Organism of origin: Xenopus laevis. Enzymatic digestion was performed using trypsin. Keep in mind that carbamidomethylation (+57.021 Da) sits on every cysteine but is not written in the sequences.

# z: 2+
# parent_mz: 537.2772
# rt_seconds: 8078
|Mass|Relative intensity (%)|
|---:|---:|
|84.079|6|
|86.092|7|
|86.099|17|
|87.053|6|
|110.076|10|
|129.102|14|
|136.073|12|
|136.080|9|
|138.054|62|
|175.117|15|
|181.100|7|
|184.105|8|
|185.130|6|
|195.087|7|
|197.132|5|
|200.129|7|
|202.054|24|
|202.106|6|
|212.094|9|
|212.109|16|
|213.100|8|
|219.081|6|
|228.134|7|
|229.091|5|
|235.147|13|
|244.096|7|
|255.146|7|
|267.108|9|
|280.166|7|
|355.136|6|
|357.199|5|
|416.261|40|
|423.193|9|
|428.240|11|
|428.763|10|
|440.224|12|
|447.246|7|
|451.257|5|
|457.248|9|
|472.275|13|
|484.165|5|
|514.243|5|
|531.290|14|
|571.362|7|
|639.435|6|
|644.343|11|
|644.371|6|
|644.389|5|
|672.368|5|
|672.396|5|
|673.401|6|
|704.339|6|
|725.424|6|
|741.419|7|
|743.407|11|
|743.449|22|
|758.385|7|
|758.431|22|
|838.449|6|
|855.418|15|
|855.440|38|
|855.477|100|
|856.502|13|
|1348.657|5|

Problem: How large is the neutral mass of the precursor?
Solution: From (m/z − 1.00728) × 2 we get 1072.540 Da.

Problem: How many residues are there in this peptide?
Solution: The peptide has 9 residues.

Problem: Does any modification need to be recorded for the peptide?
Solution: Yes, the peptide bears oxidation on M2.

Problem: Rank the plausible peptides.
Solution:
#1 AM[+15.9949]PNIDQLR (firm)

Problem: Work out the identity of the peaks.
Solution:
- 855.477: y7
- 416.261: y3
- 758.431: y6
- 86.099: imm(L/I)
- 175.117: y1
- 531.290: y4
- 428.240: y7++
- 219.081: b2
- 644.371: y5
- 838.449: y7-NH3
- 87.053: imm(N)